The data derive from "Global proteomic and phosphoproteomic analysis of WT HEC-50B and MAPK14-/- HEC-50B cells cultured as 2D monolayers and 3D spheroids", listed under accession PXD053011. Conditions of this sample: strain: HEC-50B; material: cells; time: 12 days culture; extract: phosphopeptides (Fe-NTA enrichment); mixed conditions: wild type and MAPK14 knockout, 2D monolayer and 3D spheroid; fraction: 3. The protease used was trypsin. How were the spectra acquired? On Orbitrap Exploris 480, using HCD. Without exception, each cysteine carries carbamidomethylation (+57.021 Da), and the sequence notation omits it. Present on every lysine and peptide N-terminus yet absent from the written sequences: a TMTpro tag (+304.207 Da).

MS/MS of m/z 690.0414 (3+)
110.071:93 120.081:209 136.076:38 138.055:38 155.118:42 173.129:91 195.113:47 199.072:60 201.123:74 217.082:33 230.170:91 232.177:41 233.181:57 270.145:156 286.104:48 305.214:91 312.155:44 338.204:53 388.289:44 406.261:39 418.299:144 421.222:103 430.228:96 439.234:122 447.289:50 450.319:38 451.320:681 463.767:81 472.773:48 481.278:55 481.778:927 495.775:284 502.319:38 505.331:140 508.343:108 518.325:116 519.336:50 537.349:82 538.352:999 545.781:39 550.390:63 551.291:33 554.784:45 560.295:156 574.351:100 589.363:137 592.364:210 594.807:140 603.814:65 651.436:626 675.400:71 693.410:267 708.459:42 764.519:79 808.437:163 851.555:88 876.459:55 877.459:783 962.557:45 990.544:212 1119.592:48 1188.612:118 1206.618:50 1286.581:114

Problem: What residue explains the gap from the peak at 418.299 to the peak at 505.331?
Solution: The step is 87.032; serine (S) has residue mass 87.032 and matches it.

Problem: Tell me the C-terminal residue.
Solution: Lysine, symbol K.

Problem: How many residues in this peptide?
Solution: The peptide is 13 residues long.

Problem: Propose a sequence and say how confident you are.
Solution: LSSTDS[Phospho]LESLLSK
How sure: near certain
Alternative assignments: -

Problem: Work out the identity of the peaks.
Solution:
internal SL-CO: 173.129
internal TD-H2O: 199.072
internal SL: 201.123
internal TD: 217.082
cleaved tag: 305.214
b1: 418.299
y1: 451.320
b2: 505.331
y2: 538.352
b3-H2O: 574.351
b3: 592.364
y3: 651.436
b4-H2O: 675.400
b4: 693.410
y4: 764.519
b5: 808.437
y5: 851.555
b6-H3PO4: 877.459
b7-H3PO4: 990.544
b8-H3PO4: 1119.592
b9-H3PO4: 1206.618
b9-H2O: 1286.581

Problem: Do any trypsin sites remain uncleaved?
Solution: None.

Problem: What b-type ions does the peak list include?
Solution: b1, b2, b3, b4 and b5.

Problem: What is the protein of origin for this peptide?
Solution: Isoform 2 of HBS1-like protein (HBS1L, Q9Y450-2), residues 244 to 256.